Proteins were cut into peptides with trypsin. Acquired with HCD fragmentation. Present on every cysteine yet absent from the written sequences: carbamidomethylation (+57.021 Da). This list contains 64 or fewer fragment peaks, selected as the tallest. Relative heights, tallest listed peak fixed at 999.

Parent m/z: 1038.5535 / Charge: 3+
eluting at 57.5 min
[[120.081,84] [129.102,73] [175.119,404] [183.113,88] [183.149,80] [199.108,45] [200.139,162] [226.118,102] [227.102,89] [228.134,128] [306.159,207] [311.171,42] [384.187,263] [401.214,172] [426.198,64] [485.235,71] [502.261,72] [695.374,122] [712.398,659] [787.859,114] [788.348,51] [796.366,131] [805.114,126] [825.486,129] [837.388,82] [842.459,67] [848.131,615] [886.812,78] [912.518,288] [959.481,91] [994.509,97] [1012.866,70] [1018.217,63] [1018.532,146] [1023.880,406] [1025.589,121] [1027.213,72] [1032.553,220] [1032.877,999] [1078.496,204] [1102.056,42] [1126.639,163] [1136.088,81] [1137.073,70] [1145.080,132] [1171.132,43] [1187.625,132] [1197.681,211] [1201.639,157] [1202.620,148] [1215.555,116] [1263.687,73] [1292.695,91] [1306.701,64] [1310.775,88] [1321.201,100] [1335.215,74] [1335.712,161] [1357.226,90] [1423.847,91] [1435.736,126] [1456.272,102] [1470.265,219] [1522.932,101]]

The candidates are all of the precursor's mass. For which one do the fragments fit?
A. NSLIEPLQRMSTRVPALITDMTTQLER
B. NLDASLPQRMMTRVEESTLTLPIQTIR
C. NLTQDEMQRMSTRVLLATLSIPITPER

C, which is NLTQDEMQRMSTRVLLATLSIPITPER. b and y ions matched in the spectrum: 2 for A, 3 for B and 20 for C.

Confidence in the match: secure
Fragment assignments:
| m/z | ion |
|---|---|
| 175.12 | y1 |
| 199.11 | int. TP |
| 200.14 | a2 |
| 227.10 | int. PE |
| 228.13 | b2 |
| 311.17 | b3-H2O |
| 384.19 | y3-NH3 |
| 401.21 | y3 |
| 485.24 | y4-NH3 |
| 502.26 | y4 |
| 695.37 | y6-NH3 |
| 712.40 | y6 |
| 787.86 | b13-NH3^2 |
| 796.37 | b13^2 |
| 825.49 | y7 |
| 837.39 | b14-NH3^2 |
| 912.52 | y8 |
| 994.51 | b17^2 |
| 1025.59 | y9 |
| 1032.55 | p-H2O^3 |
| 1032.88 | p-NH3^3 |
| 1126.64 | y10 |
| 1136.09 | b20-H2O^2 |
| 1145.08 | b20^2 |
| 1197.68 | y11 |
| 1201.64 | b21^2 |
| 1306.70 | b23^2 |
| 1310.78 | y12 |
| 1357.23 | b24^2 |
| 1423.85 | y13 |
| 1470.27 | b26^2 |
| 1522.93 | y14 |